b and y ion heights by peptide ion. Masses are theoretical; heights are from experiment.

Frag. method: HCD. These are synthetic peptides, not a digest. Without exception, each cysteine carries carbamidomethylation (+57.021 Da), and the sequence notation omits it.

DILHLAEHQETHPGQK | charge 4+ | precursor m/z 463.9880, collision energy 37
147.113, 2100 [y1] | 215.126, 3601 [y4^2] | 229.118, 2900 [b2] | 240.134, 900 [b4^2] | 275.171, 700 [y2] |
283.656, 200 [y5^2] | 332.193, 3201 [y3] | 334.180, 100 [y6^2] | 429.246, 10000 [y4] | 458.897, 200 [y12^3] |
479.261, 1300 [b4] | 504.583, 1500 [y13^3] | 529.275, 300 [b9^2] | 531.260, 1000 [y9^2] | 566.305, 500 [y5] |
592.345, 700 [b5] | 593.796, 200 [b10^2] | 595.781, 200 [y10^2] | 631.300, 1000 [y11^2] | 663.382, 500 [b6] |
667.352, 1000 [y6] | 687.842, 1200 [y12^2] | 792.425, 1000 [b7] | 796.395, 1300 [y7] | 924.453, 900 [y8]

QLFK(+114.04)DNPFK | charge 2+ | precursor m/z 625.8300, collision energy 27
147.113, 2900 [y1] | 242.150, 2400 [b2] | 294.181, 1600 [y2] | 389.218, 1100 [b3] | 391.234, 5601 [y3] |
431.725, 1600 [y6^2] | 505.259, 10000 [y7^2] | 561.801, 600 [y8^2] | 620.304, 7402 [y5] | 746.383, 200 [b5] |
860.426, 500 [b6] | 862.442, 5498 [y6] | 1009.510, 9702 [y7] | 1104.547, 500 [b8] | 1122.594, 1100 [y8]

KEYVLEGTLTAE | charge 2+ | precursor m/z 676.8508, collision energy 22
148.060, 9800 [y1] | 219.098, 9800 [y2] | 320.145, 5200 [y3] | 421.208, 1100 [b3] | 433.229, 2100 [y4] |
460.740, 700 [b8^2] | 517.282, 800 [b9^2] | 520.277, 3701 [b4] | 567.806, 5898 [b10^2] | 591.298, 2300 [y6] |
633.361, 3701 [b5] | 720.341, 1899 [y7] | 762.403, 5898 [b6] | 819.425, 800 [b7] | 833.425, 3000 [y8] |
920.472, 3201 [b8] | 1033.556, 7598 [b9] | 1134.604, 10000 [b10]

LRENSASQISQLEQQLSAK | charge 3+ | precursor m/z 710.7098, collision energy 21
147.113, 1700 [y1] | 218.150, 2800 [y2] | 270.192, 300 [b2] | 305.182, 7598 [y3] | 336.177, 500 [b6^2] |
337.695, 200 [y6^2] | 379.693, 600 [b7^2] | 402.217, 400 [y7^2] | 418.266, 2400 [y4] | 443.723, 3601 [b8^2] |
458.759, 1400 [y8^2] | 500.265, 5601 [b9^2] | 513.278, 300 [b4] | 522.788, 1200 [y9^2] | 543.781, 3899 [b10^2] |
546.325, 2000 [y5] | 566.304, 3201 [y10^2] | 600.310, 500 [b5] | 607.810, 4099 [b11^2] | 622.846, 1300 [y11^2] |
664.352, 5498 [b12^2] | 671.347, 1700 [b6] | 674.383, 3799 [y6] | 686.875, 300 [y12^2] | 728.873, 2100 [b13^2] |
730.391, 400 [y13^2] | 758.379, 1000 [b7] | 792.902, 1200 [b14^2] | 803.426, 10000 [y7] | 856.932, 2400 [b15^2] |
886.438, 6899 [b8] | 913.474, 3401 [b16^2] | 916.510, 5698 [y8] | 956.990, 1200 [b17^2] | 992.508, 400 [b18^2] |
999.522, 3401 [b9] | 1044.568, 2500 [y9] | 1086.554, 1000 [b10] | 1131.600, 5498 [y10] | 1214.612, 1000 [b11] |
1244.684, 800 [y11] | 1327.696, 300 [b12] | 1456.739, 200 [b13]

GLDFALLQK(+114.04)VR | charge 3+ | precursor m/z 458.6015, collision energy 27
171.113, 3501 [b2] | 175.119, 1400 [y1] | 258.666, 100 [y3^2] | 274.187, 2200 [y2] | 286.140, 1600 [b3] |
322.696, 600 [y4^2] | 379.238, 1600 [y5^2] | 433.208, 100 [b4] | 435.780, 1400 [y6^2] | 471.298, 1801 [y7^2] |
504.245, 900 [b5] | 516.325, 4800 [y3] | 544.832, 1000 [y8^2] | 602.346, 1801 [y9^2] | 617.329, 700 [b6] |
644.384, 10000 [y4] | 757.468, 7798 [y5] | 870.552, 3101 [y6] | 941.589, 1801 [y7]

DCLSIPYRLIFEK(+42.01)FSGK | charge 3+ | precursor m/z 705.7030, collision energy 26
147.113, 100 [y1] | 204.134, 300 [y2] | 276.065, 4099 [b2] | 291.166, 400 [y3] | 389.149, 900 [b3] |
438.235, 200 [y4] | 442.729, 100 [y7^2] | 476.181, 800 [b4] | 503.245, 100 [b8^2] | 559.787, 100 [b9^2] |
608.340, 400 [y5] | 715.396, 200 [y11^2] | 737.383, 300 [y6] | 763.922, 10000 [y12^2] | 820.464, 2400 [y13^2] |
863.980, 8901 [y14^2] | 884.451, 1100 [y7] | 920.522, 5801 [y15^2] | 997.535, 100 [y8] | 1118.566, 200 [b9]

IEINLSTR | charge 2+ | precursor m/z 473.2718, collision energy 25
175.119, 100 [y1] | 243.134, 6299 [b2] | 276.167, 200 [y2] | 352.208, 700 [y6^2] | 356.218, 500 [b3] |
363.199, 1500 [y3] | 416.730, 100 [y7^2] | 470.261, 300 [b4] | 476.283, 1200 [y4] | 583.345, 100 [b5] |
590.326, 4099 [y5] | 703.410, 10000 [y6] | 832.452, 3101 [y7]